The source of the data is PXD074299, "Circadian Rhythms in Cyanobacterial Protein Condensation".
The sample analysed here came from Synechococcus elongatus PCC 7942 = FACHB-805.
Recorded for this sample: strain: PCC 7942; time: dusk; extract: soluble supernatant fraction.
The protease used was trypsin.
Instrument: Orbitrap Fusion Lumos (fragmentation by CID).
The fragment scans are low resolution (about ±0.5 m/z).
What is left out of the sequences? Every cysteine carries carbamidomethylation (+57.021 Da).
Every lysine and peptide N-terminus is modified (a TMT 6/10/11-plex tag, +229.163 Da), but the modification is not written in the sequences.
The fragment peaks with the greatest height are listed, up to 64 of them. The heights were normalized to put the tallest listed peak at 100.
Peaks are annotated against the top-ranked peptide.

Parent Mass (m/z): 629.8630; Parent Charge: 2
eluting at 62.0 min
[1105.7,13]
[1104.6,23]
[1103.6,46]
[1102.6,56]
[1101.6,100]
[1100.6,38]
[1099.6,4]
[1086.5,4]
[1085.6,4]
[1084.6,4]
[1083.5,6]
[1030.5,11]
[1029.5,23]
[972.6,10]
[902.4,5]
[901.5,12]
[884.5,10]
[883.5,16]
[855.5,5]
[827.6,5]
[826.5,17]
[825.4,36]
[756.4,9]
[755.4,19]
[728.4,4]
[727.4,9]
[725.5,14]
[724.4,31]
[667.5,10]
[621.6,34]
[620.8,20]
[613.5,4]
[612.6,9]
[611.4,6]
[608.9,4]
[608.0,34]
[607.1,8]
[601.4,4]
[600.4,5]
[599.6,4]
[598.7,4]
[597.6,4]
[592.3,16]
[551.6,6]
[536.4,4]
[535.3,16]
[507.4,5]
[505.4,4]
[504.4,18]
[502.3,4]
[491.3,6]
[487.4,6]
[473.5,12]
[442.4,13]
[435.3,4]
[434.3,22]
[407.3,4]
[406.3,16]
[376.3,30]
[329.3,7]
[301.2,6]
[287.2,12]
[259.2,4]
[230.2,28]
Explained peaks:
| m/z | ion |
|---|---|
| 376.3 | y1 +K |
| 504.4 | y2 +Q |
| 667.5 | y3 +Y |
| 724.4 | y4 +G |
| 825.4 | y5 +T |
| 972.6 | y6 +F |
| 287.2 | b1 +G |
| 434.3 | b2 +F |
| 535.3 | b3 +T |
| 592.3 | b4 +G |
| 755.4 | b5 +Y |
| 883.5 | b6 +Q |
| 259.2 | a1 |
| 406.3 | a2 |
| 507.4 | a3 |
| 727.4 | a5 |
| 855.5 | a6 |
| 620.8 | prec-H2O²⁺ |
| 435.3 | b2 isotope |
| 505.4 | y2 isotope |
| 536.4 | b3 isotope |
| 725.5 | y4 isotope |
| 756.4 | b5 isotope |
| 826.5 | y5 isotope |
| 884.5 | b6 isotope |
Hits: {"GFTGYQK": "99%"}
Molecular formula: C53[13C]8H93N11[15N]2O15 | Share of listed intensity explained: 38% | Backbone bonds with an ion: 6 of 6